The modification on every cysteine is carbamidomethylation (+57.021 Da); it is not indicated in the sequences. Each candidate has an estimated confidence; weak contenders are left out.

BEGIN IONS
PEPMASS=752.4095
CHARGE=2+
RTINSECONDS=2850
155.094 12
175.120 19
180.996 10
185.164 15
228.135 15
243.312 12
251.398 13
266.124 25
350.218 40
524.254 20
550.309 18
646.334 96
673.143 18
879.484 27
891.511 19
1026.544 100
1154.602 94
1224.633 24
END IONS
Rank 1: VIHQFLELWYR (0.99)
Elemental formula: C74H106N18O16
Calculated mass: 1502.8034 Da
Precursor mass error: +0.7 ppm
Matched intensity: 76%
Organism: Arabidopsis thaliana
Order not fixed by the main ion series: V1-I2, L6-L8, W9-Y10
Peak labels: y1 (175.120), a2 (185.164), internal-HQ (266.124), b3 (350.218), y3 (524.254), y9 2+ (646.334), y6 (879.484), y7 (1026.544), y8 (1154.602)

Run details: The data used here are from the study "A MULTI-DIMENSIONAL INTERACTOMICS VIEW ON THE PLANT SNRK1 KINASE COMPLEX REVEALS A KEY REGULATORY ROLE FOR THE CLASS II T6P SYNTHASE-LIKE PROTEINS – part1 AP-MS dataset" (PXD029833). The analysed material came from Arabidopsis thaliana. Digestion of the proteins employed trypsin.